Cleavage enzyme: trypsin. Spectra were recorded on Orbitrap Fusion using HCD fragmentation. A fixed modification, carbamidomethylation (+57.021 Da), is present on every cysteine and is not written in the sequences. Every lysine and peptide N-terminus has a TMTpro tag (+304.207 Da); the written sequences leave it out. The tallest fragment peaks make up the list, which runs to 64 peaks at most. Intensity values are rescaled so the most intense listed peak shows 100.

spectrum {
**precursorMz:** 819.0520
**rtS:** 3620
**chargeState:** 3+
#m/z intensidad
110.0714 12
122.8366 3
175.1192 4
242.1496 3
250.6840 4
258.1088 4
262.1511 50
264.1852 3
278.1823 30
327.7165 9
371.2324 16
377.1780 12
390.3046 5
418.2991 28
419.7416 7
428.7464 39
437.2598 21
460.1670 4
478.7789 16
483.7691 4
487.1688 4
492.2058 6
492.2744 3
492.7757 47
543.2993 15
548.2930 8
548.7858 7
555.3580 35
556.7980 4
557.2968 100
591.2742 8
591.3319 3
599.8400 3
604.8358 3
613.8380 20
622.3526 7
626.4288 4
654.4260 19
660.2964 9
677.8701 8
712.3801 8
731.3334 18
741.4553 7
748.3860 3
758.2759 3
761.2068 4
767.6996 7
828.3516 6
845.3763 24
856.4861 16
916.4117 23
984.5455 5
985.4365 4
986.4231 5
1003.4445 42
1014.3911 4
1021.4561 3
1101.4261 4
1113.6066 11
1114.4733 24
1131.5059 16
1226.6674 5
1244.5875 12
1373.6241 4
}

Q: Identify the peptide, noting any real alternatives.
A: IHVSDQELQSANAS(ph)VDDSR [near certain]

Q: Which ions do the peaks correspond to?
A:
ion	m/z
y1	175.1192
y2	262.1511
y3	377.1780
y4	492.2058
y5	591.2742
y6	758.2759
y9	1014.3911
y10	1101.4261
b1	418.2991
b2	555.3580
b2^2+	278.1823
b3	654.4260
b3^2+	327.7165
b4	741.4553
b4^2+	371.2324
b5	856.4861
b5^2+	428.7464
b6	984.5455
b6^2+	492.7757
b7^2+	557.2968
b8	1226.6674
b8^2+	613.8380
b9^2+	677.8701
y6-98	660.2964
y7-98	731.3334
y8-98	845.3763
y9-98	916.4117
y10-98	1003.4445
y11-98	1131.5059
y12-98	1244.5875
y13-98	1373.6241
b5-18^2+	419.7416
b6-18^2+	483.7691
b7-18^2+	548.2930
b7-17^2+	548.7858
b8-18^2+	604.8358
b10-18^2+	712.3801
b11-17^2+	748.3860
a1	390.3046
a3	626.4288
internal LQ	242.1496
internal QE	258.1088
internal SDQE	460.1670
immonium H	110.0714

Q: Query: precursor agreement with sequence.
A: The m/z should be 819.0522 in theory, so the error is -0.3 ppm.